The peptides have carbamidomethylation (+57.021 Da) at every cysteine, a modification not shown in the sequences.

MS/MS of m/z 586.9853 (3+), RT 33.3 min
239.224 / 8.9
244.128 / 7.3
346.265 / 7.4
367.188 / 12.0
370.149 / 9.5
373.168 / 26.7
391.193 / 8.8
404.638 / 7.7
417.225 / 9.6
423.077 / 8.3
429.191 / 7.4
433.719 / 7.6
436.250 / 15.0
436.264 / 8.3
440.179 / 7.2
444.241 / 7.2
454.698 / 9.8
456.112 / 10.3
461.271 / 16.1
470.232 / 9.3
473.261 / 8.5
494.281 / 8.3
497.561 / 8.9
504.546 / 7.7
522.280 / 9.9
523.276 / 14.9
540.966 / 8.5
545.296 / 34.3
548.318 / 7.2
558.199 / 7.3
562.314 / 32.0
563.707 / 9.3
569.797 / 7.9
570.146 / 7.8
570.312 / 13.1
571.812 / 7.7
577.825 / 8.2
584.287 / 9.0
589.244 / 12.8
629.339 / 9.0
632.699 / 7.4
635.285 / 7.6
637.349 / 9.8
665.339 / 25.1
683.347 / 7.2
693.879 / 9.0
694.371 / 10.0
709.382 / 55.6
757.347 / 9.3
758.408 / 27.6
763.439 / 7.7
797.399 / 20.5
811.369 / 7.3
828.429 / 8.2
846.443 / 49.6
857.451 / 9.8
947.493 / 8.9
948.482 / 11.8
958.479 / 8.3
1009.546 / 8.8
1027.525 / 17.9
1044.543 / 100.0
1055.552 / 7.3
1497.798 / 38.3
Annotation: [(244.13, "b3"), (373.17, "b4"), (444.24, "y4-NH3"), (461.27, "y4"), (545.30, "y5-NH3"), (562.31, "y5"), (577.83, "y10-H2O^2"), (637.35, "y11^2"), (683.35, "internal-PTHFTV"), (693.88, "y12^2"), (709.38, "y6"), (758.41, "y13^2"), (828.43, "y7-H2O"), (846.44, "y7"), (947.49, "y8"), (1027.53, "y9-NH3"), (1044.54, "y9"), (1497.80, "y13-H2O")]
Hits:
1. SGVELTKPTHFTVNTK, 99%
PTMs: none
Molecular formula: C78H127N21O25
Calculated mass: 1757.9312 Da
Error: +1.6 ppm
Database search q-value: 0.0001
Precursor neutral mass: 1757.934 Da
Residues whose order the peaks leave open: S1-V3, T6-K7, V13-K16

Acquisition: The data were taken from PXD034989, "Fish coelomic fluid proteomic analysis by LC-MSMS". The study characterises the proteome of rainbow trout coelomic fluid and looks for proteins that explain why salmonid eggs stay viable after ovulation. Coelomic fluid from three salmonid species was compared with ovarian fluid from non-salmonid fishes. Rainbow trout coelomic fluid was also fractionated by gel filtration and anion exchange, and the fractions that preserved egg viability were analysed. Peptides were produced with trypsin as the protease. For these measurements the instrument was timsTOF Pro.